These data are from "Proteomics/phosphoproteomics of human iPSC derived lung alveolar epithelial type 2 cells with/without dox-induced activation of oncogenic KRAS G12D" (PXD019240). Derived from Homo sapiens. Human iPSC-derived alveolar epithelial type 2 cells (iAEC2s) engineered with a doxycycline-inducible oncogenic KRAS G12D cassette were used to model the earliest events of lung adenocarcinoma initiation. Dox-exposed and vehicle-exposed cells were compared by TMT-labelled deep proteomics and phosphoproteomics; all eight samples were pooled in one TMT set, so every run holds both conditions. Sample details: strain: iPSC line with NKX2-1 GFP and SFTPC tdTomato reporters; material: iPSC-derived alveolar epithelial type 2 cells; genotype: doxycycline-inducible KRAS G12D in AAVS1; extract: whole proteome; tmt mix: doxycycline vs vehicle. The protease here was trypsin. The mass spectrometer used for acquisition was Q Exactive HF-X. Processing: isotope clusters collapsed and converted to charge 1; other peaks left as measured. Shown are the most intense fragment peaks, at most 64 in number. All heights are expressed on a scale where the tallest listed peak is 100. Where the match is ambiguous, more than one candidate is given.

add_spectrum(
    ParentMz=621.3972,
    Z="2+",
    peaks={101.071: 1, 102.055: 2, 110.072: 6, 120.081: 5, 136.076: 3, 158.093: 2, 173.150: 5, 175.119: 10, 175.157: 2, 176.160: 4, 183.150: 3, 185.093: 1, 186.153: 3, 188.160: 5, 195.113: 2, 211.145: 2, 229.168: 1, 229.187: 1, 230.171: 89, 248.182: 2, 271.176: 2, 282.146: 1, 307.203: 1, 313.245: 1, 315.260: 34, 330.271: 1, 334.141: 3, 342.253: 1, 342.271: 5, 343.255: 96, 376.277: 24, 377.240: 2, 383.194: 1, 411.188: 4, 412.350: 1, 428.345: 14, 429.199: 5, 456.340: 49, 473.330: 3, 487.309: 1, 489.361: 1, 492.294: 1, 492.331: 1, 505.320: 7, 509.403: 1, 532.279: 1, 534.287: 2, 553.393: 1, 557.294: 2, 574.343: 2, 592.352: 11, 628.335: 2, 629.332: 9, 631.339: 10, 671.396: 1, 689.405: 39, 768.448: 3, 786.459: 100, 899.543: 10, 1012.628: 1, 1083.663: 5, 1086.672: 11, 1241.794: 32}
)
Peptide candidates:
1) [TMT6plex]-LLPPSEK[TMT6plex]: secure
Mods: a TMT 6/10/11-plex tag on the N-terminus and a TMT 6/10/11-plex tag on K7
Precursor error: +0.1 ppm
Cleavages seen: 6 of 6
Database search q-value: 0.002
Protein match: Heterogeneous nuclear ribonucleoprotein U-like protein 2 (HNRNPUL2, Q1KMD3)
Residues: 632-638
Organism: Homo sapiens
Fragment annotation: imm E 102.055, int LP-CO 183.150, int PS 185.093, int PP 195.113, int LP 211.145, cleaved tag 230.171, int PPS 282.146, a1 315.260, b1 343.255, y1 376.277, int PPSE 411.188, a2 428.345, b2 456.340, y2-H2O 487.309, y2 505.320, b3 553.393, y3-H2O 574.343, y3 592.352, y4-H2O 671.396, y4 689.405, y5-H2O 768.448, y5 786.459, y6 899.543, precursor 1241.794